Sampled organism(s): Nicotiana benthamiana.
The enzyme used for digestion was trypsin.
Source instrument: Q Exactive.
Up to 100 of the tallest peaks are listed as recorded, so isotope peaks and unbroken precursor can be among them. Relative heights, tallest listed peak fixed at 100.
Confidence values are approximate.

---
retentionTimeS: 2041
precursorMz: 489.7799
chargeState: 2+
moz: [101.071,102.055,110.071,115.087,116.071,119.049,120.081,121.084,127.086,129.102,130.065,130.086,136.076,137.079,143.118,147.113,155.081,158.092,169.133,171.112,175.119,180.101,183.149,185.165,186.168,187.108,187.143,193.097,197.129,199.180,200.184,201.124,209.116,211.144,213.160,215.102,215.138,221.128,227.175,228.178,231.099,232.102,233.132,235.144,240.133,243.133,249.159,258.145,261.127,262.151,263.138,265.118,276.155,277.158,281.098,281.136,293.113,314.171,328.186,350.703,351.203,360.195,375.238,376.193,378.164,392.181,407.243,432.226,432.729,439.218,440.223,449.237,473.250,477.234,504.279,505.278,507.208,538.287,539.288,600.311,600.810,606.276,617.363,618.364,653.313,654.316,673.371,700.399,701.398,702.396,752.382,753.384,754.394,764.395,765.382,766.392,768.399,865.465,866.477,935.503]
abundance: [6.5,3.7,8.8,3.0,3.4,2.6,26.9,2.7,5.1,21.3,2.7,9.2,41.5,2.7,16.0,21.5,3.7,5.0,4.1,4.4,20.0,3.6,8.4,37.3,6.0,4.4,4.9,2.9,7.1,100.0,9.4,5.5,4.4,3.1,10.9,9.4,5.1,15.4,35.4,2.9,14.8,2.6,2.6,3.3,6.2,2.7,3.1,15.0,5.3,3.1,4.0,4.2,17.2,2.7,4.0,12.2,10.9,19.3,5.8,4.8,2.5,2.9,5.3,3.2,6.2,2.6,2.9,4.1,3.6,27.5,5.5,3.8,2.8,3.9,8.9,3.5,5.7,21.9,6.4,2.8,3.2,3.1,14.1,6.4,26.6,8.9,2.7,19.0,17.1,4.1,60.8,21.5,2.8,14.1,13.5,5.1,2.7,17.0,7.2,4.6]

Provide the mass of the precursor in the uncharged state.
With 1.00728 as the proton mass, (m/z − 1.00728) × 2 = 977.545 Da.

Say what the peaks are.
147.113 (y1 +K) | 276.155 (y2 +E) | 439.218 (y3 +Y) | 538.287 (y4 +V) | 653.313 (y5 +D) | 752.382 (y6 +V) | 865.465 (y7 +L) | 227.175 (b2 +LL) | 129.102 (y1-H2O) | 130.086 (y1-NH3) | 258.145 (y2-H2O) | 199.180 (a2) | 185.165 (internal LV-CO) | 187.108 (internal VD-CO) | 213.160 (internal LV) | 215.102 (internal VD) | 235.144 (internal VY-CO) | 263.138 (internal VY) | 265.118 (internal YE-CO) | 293.113 (internal YE) | 314.171 (internal VDV) | 328.186 (internal LVD) | 378.164 (internal DVY) | 392.181 (internal VYE) | 477.234 (internal VDVY) | 507.208 (internal DVYE) | 102.055 (imm. E) | 136.076 (imm. Y) | 137.079 (imm. Y isotope) | 186.168 (internal LV-CO isotope) | 200.184 (a2 isotope) | 228.178 (b2 isotope) | 277.158 (y2 isotope) | 440.223 (y3 isotope) | 539.288 (y4 isotope) | 654.316 (y5 isotope) | 753.384 (y6 isotope) | 754.394 (y6 2nd isotope) | 866.477 (y7 isotope)

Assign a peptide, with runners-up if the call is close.
LLVDVYEK [confident]

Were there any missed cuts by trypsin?
Count: 0.

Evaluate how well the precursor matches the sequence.
Theoretical m/z 489.7790; mass error +1.9 ppm.

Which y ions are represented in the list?
y1, y2, y3, y4, y5, y6 and y7.